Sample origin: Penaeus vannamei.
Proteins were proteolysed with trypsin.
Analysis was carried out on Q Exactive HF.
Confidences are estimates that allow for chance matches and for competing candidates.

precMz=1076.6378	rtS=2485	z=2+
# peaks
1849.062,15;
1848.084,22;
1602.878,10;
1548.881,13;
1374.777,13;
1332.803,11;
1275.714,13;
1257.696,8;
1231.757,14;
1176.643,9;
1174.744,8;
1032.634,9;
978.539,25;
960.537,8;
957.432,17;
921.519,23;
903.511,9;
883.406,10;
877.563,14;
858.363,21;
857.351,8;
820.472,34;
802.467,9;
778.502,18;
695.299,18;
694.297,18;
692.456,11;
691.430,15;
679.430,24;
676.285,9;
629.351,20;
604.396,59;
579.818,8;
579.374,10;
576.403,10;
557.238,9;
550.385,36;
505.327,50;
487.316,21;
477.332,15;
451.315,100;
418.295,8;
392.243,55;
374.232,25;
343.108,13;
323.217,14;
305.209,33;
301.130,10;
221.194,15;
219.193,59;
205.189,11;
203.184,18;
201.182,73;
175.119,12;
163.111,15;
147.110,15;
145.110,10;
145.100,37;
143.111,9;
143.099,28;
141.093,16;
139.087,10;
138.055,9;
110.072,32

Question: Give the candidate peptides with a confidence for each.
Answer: (itraq8)-SIVSETGPTVVVEVK(itraq8) [0.99]

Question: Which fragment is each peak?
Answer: 451.315 = y1+ +K(itraq8), 550.385 = y2+ +V, 679.430 = y3+ +E, 778.502 = y4+ +V, 877.563 = y5+ +V, 1174.744 = y8+ +PTV, 1231.757 = y9+ +G, 1332.803 = y10+ +T, 1548.881 = y12+ +SE, 392.243 = b1+ +(itraq8)-S, 505.327 = b2+ +I, 604.396 = b3+ +V, 691.430 = b4+ +S, 820.472 = b5+ +E, 921.519 = b6+ +T, 978.539 = b7+ +G, 1176.643 = b9+ +PT, 1275.714 = b10+ +V, 1374.777 = b11+ +V, 1602.878 = b13+ +VE, 487.316 = b2-H2O+, 802.467 = b5-H2O+, 903.511 = b6-H2O+, 960.537 = b7-H2O+, 1257.696 = b10-H2O+, 477.332 = a2+, 576.403 = a3+